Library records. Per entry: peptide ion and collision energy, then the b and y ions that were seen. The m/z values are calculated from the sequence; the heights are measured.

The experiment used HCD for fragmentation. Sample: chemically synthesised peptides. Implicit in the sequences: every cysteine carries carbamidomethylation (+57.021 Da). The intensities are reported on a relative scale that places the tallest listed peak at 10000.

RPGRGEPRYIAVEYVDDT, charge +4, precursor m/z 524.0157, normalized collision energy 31
120.066;3000 = y1,235.092;1400 = y2,327.178;1200 = b6^2,350.119;200 = y3,418.567;300 = b11^3,451.590;900 = b12^3,494.604;7998 = b13^3,524.305;1899 = b5,548.958;10000 = b14^3,581.981;2400 = b15^3,
620.323;9399 = b16^3,627.347;300 = b11^2,658.666;5801 = b17^3,676.881;500 = b12^2,741.402;3701 = b13^2,822.934;2600 = b14^2

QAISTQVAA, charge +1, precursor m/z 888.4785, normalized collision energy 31
161.092;1500 = y2,200.103;6602 = b2,313.187;10000 = b3,400.219;3601 = b4,501.267;3501 = b5,629.325;3601 = b6,728.394;2500 = b7

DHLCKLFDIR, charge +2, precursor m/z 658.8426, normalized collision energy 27
175.119;700 = y1,253.093;3000 = b2,288.203;10000 = y2,366.177;1400 = b3,526.208;300 = b4,532.800;500 = y8^2,601.329;4099 = y9^2,654.303;900 = b5,663.382;800 = y5,791.477;600 = y6,
914.455;900 = b7,951.508;2500 = y7,1029.482;5200 = b8,1064.592;2000 = y8

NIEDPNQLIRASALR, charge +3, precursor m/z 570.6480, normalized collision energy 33
175.119;600 = y1,228.134;600 = b2,357.177;200 = b3,450.293;100 = y8^2,514.322;100 = y9^2,517.309;200 = y5,571.344;400 = y10^2,619.870;10000 = y11^2,677.383;1600 = y12^2,741.905;4299 = y13^2

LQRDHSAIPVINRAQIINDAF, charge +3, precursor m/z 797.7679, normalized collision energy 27
166.086;3701 = y1,237.123;1600 = y2,325.672;200 = b5^2,352.150;600 = y3,369.188;1000 = b6^2,404.707;6099 = b7^2,461.249;10000 = b8^2,466.193;900 = y4,509.775;1300 = b9^2,513.278;600 = b4,
559.309;1700 = b10^2,579.277;600 = y5,615.851;600 = b11^2,650.337;400 = b5,672.873;400 = b12^2,692.361;400 = y6,735.907;1300 = y13^2,750.923;1300 = b13^2,786.442;1300 = b14^2,808.406;1400 = b7,
850.471;4900 = b15^2,907.013;6899 = b16^2,921.490;7202 = b8,963.555;8398 = b17^2,1020.577;2700 = b18^2,1078.090;6802 = b19^2,1113.609;3899 = b20^2,1161.601;600 = y10,1274.685;500 = y11,1373.754;200 = y12,
1470.806;1899 = y13

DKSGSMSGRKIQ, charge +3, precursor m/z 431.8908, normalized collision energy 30
147.076;2400 = y1,244.129;1000 = b2,260.160;400 = y2,331.161;300 = b3,344.709;200 = y6^2,388.255;100 = y3,410.229;500 = y7^2,453.745;1000 = y8^2,475.215;300 = b5,482.256;3101 = y9^2,
517.756;500 = b10^2,525.772;10000 = y10^2,574.298;200 = b11^2,589.819;200 = y11^2,601.378;800 = y5,688.410;1500 = y6,819.451;400 = y7,906.483;300 = y8

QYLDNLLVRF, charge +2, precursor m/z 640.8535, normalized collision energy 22
166.086;1482 = y1,292.129;4443 = b2,322.187;10000 = y2,405.213;1482 = b3,421.256;5557 = y3,495.293;1111 = y8^2,520.240;741 = b4,534.340;8149 = y4,558.314;2964 = b9^2,647.424;2964 = y5,
747.367;370 = b6,761.467;3704 = y6,860.451;741 = b7,876.494;6665 = y7,959.520;370 = b8,989.578;6665 = y8,1152.641;741 = y9

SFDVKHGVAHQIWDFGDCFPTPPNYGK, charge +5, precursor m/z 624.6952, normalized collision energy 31
147.113;700 = y1,204.134;400 = y2,235.108;1200 = b2,338.177;1500 = y6^2,350.135;1000 = b3,367.198;400 = y3,437.227;1300 = y8^2,449.203;200 = b4,481.241;200 = y4,539.775;700 = b10^2,
540.935;1801 = b14^3,577.298;200 = b5,578.293;1700 = y5,589.958;200 = b15^3,603.804;1700 = b11^2,608.965;400 = b16^3,647.308;900 = b17^3,648.290;100 = y11^2,660.346;2500 = b12^2,675.346;10000 = y6,
753.386;1500 = b13^2,771.378;200 = b7,776.394;1300 = y7,810.900;4399 = b14^2,873.446;3601 = y8,884.434;1400 = b15^2,912.944;1000 = b16^2,970.458;2200 = b17^2,1050.473;700 = b18^2,1078.543;500 = b10

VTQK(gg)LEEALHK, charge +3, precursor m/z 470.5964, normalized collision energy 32
147.113;4500 = y1,201.123;5698 = b2,284.172;9302 = y2,286.164;700 = b4^2,397.256;3101 = y3,468.293;4700 = y4,541.304;3101 = y8^2,571.320;1300 = b4,597.336;10000 = y5,605.333;1500 = y9^2,
655.857;6099 = y10^2,684.404;700 = b5,726.378;9800 = y6,839.462;9102 = y7,1081.600;4199 = y8

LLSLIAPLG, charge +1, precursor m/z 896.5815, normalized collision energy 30
189.123;600 = y2,227.175;2800 = b2,286.176;10000 = y3,314.207;8398 = b3,357.213;4800 = y4,427.292;5801 = b4,540.376;1500 = b5,611.413;1200 = b6,708.465;200 = b7

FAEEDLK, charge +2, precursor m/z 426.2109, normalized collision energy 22
147.113;500 = y1,219.113;4500 = b2,260.197;3101 = y2,348.155;500 = b3,352.677;100 = y6^2,375.224;300 = y3,477.198;200 = b4,504.266;1100 = y4,592.225;1000 = b5,633.309;10000 = y5,
704.346;6802 = y6

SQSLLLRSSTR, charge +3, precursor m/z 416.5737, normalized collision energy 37
175.119;2700 = y1,216.098;1700 = b2,276.167;300 = y2,303.130;100 = b3,303.670;400 = y5^2,360.212;1700 = y6^2,363.199;400 = y3,416.754;3000 = y7^2,450.231;2200 = y4,473.296;2300 = y8^2,
516.812;10000 = y9^2,580.841;400 = y10^2,719.416;100 = y6

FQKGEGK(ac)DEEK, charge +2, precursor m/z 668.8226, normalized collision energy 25
147.113;800 = y1,276.134;7300 = b2,404.229;1000 = b3,405.198;1300 = y3,461.251;600 = b4,520.225;800 = y4,531.259;9600 = y9^2,590.293;1400 = b5,595.288;1500 = y10^2,647.315;100 = b6,
690.330;200 = y5,747.352;2500 = y6,817.420;500 = b7,876.395;700 = y7,932.447;1300 = b8,933.416;10000 = y8,1061.511;8301 = y9,1190.532;1200 = b10

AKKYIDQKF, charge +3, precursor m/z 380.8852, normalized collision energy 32
166.086;9600 = y1,200.139;3601 = b2,246.152;900 = b4^2,294.181;10000 = y2,328.234;2600 = b3,360.208;1400 = b6^2,422.240;3601 = y3,424.237;500 = b7^2,471.258;1500 = y7^2,491.298;5698 = b4,
535.306;2400 = y8^2,537.267;7900 = y4,604.382;1400 = b5,650.351;2200 = y5,719.409;1500 = b6,813.414;2800 = y6,847.467;800 = b7,941.509;1000 = y7